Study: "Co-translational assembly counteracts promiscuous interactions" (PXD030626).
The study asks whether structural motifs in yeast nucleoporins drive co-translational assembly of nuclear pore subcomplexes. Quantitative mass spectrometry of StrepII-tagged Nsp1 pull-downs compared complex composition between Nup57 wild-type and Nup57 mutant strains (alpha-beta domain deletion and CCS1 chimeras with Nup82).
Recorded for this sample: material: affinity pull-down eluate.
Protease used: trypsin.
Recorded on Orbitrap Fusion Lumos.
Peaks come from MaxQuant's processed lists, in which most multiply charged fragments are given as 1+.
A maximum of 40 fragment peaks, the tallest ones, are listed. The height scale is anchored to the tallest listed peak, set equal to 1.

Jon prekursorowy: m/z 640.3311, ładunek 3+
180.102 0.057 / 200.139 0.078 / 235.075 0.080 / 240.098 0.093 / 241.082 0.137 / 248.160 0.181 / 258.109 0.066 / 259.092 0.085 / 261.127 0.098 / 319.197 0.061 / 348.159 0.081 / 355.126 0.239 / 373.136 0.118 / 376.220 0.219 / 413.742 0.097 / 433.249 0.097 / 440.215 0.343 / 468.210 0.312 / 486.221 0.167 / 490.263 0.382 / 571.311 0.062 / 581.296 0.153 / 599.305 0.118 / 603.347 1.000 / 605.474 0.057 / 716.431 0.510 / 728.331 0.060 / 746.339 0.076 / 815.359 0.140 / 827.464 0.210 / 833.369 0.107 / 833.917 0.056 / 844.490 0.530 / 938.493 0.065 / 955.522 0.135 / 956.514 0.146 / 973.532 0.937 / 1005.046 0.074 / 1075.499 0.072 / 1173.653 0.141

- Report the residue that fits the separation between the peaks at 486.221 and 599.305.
  The interval measures 113.084 and matches leucine or isoleucine (L/I), residue mass 113.084.

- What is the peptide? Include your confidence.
  EENILM[Oxidation]SIEQLLNGATK (confidence 0.99)

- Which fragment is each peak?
  180.102: y4-NH3^2; 235.075: internal M[Oxidation]S; 240.098: internal EQ-H2O; 241.082: b2-H2O; 248.160: y2; 258.109: internal EQ; 259.092: b2; 261.127: internal LM[Oxidation]; 319.197: y3; 348.159: internal LM[Oxidation]S; 355.126: b3-H2O; 373.136: b3; 376.220: y4; 413.742: y8-H2O^2; 468.210: b4-H2O; 486.221: b4; 490.263: y5; 571.311: a5; 581.296: b5-H2O; 599.305: b5; 603.347: y6; 716.431: y7; 728.331: b6-H2O; 746.339: b6; 815.359: b7-H2O; 827.464: y8-NH3; 833.369: b7; 844.490: y8; 955.522: y9-H2O; 956.514: y9-NH3; 973.532: y9; 1075.499: b9; 1173.653: y11